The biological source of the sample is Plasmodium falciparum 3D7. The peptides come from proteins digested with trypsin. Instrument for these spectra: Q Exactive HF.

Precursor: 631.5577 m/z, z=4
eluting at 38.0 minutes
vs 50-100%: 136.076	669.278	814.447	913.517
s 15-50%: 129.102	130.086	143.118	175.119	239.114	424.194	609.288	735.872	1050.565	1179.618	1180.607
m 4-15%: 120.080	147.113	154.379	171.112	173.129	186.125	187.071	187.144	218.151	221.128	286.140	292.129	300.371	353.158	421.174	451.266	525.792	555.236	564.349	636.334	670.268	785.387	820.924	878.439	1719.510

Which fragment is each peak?
y1 +R at 175.119; y3 +YL at 451.266; y4 +I at 564.349; y6 +SY at 814.447; y7 +V at 913.517; y8 +H at 1050.565; y8 2+ at 525.792; y9 +E at 1179.618; y11 2+ +YQ at 735.872; y13 2+ +AV at 820.924; y14 2+ +D at 878.439; b2 +TH at 239.114; b3 +N at 353.158; b4 +A at 424.194; b5 +M at 555.236; b6 +N at 669.278; int(AV-CO) at 143.118; int(AV) at 171.112; int(DA) at 187.071; int(VDA) at 286.140; int(YQ) at 292.129; int(YQE) at 421.174; imm. Y at 136.076

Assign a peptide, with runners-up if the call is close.
THNAMNVDAVYQEHVSYIYLR
Conf.: confident